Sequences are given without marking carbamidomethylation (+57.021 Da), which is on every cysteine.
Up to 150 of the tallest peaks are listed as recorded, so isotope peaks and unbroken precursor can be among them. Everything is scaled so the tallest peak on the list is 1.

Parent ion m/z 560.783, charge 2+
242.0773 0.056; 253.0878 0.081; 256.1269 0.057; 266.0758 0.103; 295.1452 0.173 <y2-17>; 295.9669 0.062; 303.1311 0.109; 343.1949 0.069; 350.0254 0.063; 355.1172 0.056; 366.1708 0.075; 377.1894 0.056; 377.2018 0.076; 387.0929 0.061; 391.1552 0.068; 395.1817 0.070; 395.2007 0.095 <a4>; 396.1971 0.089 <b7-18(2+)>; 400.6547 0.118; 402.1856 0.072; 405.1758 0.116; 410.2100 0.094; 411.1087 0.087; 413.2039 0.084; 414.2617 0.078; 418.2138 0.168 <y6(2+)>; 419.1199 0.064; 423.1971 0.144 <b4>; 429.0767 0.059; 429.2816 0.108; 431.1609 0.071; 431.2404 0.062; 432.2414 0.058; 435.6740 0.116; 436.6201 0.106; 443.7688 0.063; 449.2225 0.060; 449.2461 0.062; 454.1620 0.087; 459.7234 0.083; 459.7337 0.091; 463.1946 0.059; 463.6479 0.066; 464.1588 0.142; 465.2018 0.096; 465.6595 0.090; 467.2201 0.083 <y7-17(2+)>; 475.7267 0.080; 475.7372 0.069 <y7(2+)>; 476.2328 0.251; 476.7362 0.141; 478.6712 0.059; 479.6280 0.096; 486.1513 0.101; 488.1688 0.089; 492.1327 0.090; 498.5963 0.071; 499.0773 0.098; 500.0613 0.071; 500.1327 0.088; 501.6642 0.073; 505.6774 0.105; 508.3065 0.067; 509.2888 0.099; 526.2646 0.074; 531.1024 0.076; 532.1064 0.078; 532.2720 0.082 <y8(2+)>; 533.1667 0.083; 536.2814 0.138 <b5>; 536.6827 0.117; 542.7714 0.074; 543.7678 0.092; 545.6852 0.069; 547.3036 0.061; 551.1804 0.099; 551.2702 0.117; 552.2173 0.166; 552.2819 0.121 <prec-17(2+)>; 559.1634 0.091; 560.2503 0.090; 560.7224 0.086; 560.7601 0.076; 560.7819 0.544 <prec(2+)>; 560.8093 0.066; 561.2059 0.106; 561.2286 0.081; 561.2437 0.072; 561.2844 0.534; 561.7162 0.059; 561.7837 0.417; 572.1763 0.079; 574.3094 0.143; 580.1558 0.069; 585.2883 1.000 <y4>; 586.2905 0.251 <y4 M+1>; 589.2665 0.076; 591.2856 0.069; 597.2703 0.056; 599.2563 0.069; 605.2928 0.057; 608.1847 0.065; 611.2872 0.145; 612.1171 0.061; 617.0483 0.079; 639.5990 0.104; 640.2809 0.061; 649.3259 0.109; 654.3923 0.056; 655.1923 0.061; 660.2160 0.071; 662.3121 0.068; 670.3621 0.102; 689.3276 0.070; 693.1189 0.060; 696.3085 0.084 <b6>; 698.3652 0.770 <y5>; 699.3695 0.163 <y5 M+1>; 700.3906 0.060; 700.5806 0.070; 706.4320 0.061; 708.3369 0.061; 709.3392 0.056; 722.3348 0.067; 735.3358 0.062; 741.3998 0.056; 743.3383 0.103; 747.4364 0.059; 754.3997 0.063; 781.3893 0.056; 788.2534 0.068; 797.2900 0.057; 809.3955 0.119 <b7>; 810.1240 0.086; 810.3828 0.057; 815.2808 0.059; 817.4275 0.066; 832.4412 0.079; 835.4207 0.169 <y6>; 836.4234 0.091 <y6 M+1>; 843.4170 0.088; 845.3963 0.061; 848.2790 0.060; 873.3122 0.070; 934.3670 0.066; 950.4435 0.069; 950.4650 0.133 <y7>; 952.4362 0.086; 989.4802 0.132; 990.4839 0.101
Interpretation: GIDHICIHR
Estimated confidence: very strong
Calculated mass: 1119.5607 Da; Bonds covered: 7 of 8; Residues whose order the peaks leave open: H8-R9

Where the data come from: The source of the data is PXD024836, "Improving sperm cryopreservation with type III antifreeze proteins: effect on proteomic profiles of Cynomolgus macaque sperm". Recorded for this sample: organism: Macaca fascicularis; material: sperm. The proteins had been digested by trypsin. Measured on timsTOF Pro.